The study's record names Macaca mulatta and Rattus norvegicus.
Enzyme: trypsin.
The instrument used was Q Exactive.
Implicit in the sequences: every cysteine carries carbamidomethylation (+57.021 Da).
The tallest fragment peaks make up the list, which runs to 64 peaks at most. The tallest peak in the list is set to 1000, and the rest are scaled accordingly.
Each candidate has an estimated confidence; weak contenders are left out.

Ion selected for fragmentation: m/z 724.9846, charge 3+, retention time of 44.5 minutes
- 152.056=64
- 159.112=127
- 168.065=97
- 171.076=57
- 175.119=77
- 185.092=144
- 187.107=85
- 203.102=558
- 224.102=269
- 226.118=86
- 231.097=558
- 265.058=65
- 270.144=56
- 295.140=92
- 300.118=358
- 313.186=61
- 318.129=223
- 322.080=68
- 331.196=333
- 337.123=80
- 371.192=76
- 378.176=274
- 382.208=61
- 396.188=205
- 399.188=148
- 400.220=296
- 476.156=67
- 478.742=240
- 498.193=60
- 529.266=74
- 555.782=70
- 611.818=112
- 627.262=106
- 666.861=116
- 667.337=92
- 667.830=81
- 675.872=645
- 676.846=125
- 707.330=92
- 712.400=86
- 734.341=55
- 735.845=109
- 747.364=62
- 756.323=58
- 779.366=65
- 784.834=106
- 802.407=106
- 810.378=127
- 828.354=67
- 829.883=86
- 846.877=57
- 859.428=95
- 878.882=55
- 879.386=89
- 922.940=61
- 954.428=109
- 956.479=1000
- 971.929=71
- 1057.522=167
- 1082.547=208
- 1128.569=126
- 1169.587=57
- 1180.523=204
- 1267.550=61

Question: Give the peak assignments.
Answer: internal SV-CO 159.112; internal SP 185.092; internal SV 187.107; a2+ 203.102; b2+ 231.097; internal S(+79.97)P 265.058; b3-H2O+ 300.118; y3-H2O+ 313.186; b3+ 318.129; y3+ 331.196; b4-H2O+ 399.188; y4-H3PO4+ 400.220; y4+ 498.193; y14-H3PO4++ 707.330; y7-H3PO4+ 712.400; y15-H3PO4++ 735.845; y14++ 756.323; y16-H3PO4++ 779.366; y15++ 784.834; y7+ 810.378; y16++ 828.354; y17-H3PO4++ 829.883; y17-CH4SO++ 846.877; y17++ 878.882; y8-H2O+ 879.386; y19-H3PO4++ 922.940; y9+ 954.428; y19++ 971.929; y11-H3PO4+ 1082.547; y12-H3PO4+ 1169.587; y11+ 1180.523; y12+ 1267.550

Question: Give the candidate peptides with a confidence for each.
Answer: TESVTSGPM(+15.99)SPEGSPSKS(+79.97)PSK, probability 95%

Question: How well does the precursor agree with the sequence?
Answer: The deviation from the calculated m/z of 724.9837 is +1.2 ppm.